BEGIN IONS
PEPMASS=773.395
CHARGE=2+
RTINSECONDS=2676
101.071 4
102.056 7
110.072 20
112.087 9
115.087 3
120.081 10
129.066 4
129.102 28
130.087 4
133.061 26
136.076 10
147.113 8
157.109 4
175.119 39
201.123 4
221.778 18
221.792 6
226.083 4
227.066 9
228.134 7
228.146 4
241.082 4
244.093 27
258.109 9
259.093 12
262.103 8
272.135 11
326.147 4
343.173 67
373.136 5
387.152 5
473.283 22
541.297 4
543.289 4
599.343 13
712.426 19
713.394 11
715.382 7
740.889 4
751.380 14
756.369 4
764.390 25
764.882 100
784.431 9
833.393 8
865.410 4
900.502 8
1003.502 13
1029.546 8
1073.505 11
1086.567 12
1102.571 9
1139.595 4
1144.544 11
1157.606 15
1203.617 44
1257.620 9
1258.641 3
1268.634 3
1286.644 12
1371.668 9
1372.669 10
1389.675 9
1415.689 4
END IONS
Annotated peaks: [(764.88, "parent-NH3 2+"), (343.17, "b3"), (1203.62, "y11"), (175.12, "y1"), (764.39, "parent-H2O 2+"), (473.28, "y4"), (1003.50, "y9"), (1144.54, "b11"), (1073.51, "b10"), (713.39, "b7"), (272.14, "y2-NH3"), (1372.67, "b13 iso1"), (1257.62, "b12"), (1389.68, "y13"), (784.43, "b8"), (1102.57, "y10"), (112.09, "imm(R-NH3)"), (1371.67, "b13"), (833.39, "y7"), (102.06, "imm(E)"), (228.13, "int. IN"), (543.29, "b5"), (157.11, "y1-H2O"), (228.15, "b2"), (326.15, "b3-NH3"), (201.12, "int. TV")]
Suggested sequence: RADTVGLAC[+57.0215]EAINR
Confidence: 99%
Bond coverage: 11 of 13; Protein match: DnaJ homolog subfamily C member 13 (DNAJC13, O75165); Protein's organism: Homo sapiens; Residues whose order the peaks leave open: G6-L7, C9-E10

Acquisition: Source organism: Homo sapiens. Cleavage enzyme: trypsin. The fragmentation method was HCD.